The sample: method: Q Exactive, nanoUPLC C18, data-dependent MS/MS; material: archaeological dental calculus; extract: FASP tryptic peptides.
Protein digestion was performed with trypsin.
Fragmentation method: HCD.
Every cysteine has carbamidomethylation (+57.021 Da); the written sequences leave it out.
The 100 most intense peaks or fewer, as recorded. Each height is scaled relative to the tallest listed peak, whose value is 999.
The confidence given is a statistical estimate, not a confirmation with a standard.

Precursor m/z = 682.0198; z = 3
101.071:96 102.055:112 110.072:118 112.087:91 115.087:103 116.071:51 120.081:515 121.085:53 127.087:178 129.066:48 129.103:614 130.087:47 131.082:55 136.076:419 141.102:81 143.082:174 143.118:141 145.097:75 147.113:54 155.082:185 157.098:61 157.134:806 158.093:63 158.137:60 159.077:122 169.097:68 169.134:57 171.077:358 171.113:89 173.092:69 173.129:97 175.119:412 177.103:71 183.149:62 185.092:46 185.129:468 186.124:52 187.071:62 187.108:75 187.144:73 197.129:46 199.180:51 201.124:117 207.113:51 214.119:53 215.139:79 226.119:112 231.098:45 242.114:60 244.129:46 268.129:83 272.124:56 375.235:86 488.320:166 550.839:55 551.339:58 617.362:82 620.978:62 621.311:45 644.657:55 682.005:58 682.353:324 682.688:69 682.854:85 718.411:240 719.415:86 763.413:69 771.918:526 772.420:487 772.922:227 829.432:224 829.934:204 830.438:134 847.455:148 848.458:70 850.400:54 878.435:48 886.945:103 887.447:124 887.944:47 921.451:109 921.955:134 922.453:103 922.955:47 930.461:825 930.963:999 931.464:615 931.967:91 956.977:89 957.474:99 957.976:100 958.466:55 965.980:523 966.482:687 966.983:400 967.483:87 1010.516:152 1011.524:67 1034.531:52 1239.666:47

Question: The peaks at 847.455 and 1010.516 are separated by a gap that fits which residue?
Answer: Difference 163.061, in line with tyrosine (Y) (residue mass 163.063).

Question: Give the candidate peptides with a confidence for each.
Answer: LASDDFRTKYETELSLR, firm

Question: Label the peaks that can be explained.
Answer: immonium E (102.055) | immonium R-NH3 (112.087) | immonium F (120.081) | immonium F isotope (121.085) | int AS-CO (131.082) | immonium Y (136.076) | a2 (157.134) | y1-NH3 (158.093) | a2 isotope (158.137) | int AS (159.077) | int LS-CO (173.129) | y1 (175.119) | b2 (185.129) | int LS (201.124) | int ET (231.098) | y3 (375.235) | y4 (488.320) | y5 (617.362) | y6 (718.411) | y6 isotope (719.415) | y12-NH3++ (763.413) | y12++ (771.918) | y12++ isotope (772.420) | y12++ 2nd isotope (772.922) | y13++ (829.432) | y13++ isotope (829.934) | y13++ 2nd isotope (830.438) | y7 (847.455) | y7 isotope (848.458) | y14-NH3++ (878.435) | y14++ (886.945) | y14++ isotope (887.447) | y14++ 2nd isotope (887.944) | y15-H2O++ (921.451) | y15-H2O++ isotope (921.955) | y15-H2O++ 2nd isotope (922.453) | y15-H2O++ 3rd isotope (922.955) | y15++ (930.461) | y15++ isotope (930.963) | y15++ 2nd isotope (931.464) | y15++ 3rd isotope (931.967) | y16-H2O++ (956.977) | y16-H2O++ isotope (957.474) | y16-H2O++ 2nd isotope (957.976) | y16++ (965.980) | y16++ isotope (966.482) | y16++ 2nd isotope (966.983) | y16++ 3rd isotope (967.483) | y8 (1010.516) | y8 isotope (1011.524) | b9 (1034.531) | y10 (1239.666)

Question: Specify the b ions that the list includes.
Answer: b2 and b9.

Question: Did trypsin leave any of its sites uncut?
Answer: Missed cleavages: 2; C-terminal to R7 and K9.

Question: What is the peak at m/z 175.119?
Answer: The annotation at m/z 175.119 is y1, which stands for the last residue (R), charge 1+.

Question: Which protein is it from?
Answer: Keratin, type I cuticular Ha3-I (KRT33A, O76009), residues 136 to 152.